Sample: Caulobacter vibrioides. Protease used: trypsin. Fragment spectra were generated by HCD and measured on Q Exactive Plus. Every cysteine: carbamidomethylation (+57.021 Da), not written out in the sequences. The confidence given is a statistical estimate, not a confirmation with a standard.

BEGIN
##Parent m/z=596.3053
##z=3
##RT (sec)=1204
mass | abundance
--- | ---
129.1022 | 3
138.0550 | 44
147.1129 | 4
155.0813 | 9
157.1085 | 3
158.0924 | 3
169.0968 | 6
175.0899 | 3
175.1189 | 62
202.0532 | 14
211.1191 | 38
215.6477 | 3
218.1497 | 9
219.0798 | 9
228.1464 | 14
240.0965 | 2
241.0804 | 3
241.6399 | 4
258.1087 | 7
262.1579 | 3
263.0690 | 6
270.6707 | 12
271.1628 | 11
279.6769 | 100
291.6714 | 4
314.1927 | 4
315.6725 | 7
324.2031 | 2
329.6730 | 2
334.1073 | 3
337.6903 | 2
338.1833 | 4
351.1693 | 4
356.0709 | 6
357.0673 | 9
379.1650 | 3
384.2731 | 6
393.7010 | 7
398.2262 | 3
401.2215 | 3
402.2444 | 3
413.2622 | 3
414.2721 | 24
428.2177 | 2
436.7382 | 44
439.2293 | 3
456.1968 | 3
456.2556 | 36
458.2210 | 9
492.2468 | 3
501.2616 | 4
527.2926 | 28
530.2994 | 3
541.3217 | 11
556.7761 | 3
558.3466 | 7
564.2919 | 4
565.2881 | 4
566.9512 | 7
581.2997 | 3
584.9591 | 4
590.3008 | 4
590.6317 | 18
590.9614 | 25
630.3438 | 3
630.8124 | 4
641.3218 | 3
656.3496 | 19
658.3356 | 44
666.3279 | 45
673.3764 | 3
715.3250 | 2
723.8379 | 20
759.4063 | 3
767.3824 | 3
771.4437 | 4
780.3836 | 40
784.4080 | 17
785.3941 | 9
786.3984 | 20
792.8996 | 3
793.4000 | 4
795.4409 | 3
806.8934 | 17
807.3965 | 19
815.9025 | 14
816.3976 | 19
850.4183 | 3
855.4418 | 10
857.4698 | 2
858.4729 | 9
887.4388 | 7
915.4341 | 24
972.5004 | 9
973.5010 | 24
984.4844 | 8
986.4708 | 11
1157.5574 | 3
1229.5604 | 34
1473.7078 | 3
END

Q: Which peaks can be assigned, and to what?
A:
* 175.1189 = y1 +R
* 215.6477 = y3++ +VR
* 558.3466 = y4 +Q
* 279.6769 = y4++
* 673.3764 = y5 +D
* 401.2215 = y6++ +Q
* 436.7382 = y7++ +A
* 501.2616 = y8++ +E
* 565.2881 = y9++ +Q
* 630.8124 = y10++ +M
* 666.3279 = y11++ +A
* 723.8379 = y12++ +D
* 780.3836 = y13++ +L
* 228.1464 = b2 +AR
* 456.2556 = b4 +LD
* 527.2926 = b5 +A
* 658.3356 = b6 +M
* 329.6730 = b6++
* 786.3984 = b7 +Q
* 393.7010 = b7++
* 915.4341 = b8 +E
* 458.2210 = b8++
* 986.4708 = b9 +A
* 1229.5604 = b11 +QD
* 806.8934 = b14++ +QVR
* 157.1085 = y1-H2O
* 158.0924 = y1-NH3
* 314.1927 = y2-NH3
* 413.2622 = y3-NH3
* 541.3217 = y4-NH3
* 271.1628 = y4-NH3++
* 656.3496 = y5-NH3
* 784.4080 = y6-NH3
* 855.4418 = y7-NH3
* 984.4844 = y8-NH3
* 556.7761 = y9-NH3++
* 715.3250 = y12-NH3++
* 211.1191 = b2-NH3
* 324.2031 = b3-NH3
* 439.2293 = b4-NH3
* 887.4388 = a8
* 590.3008 = parent-H2O+++
* 590.6317 = parent-NH3+++
* 240.0965 = int QE-H2O
* 258.1087 = int QE
* 590.9614 = parent-NH3+++ 13C
* 807.3965 = b14++ 13C

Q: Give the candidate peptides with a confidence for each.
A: ARLDAMQEAQDQVRR
Reliability: very strong, 99%
Other possibilities: none close

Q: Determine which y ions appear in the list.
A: y1, y3, y4, y5, y6, y7, y8, y9, y10, y11, y12 and y13.

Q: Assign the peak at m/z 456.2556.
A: The peak at m/z 456.2556 is the ion b4, which here means the first 4 residues (ARLD), charge 1+.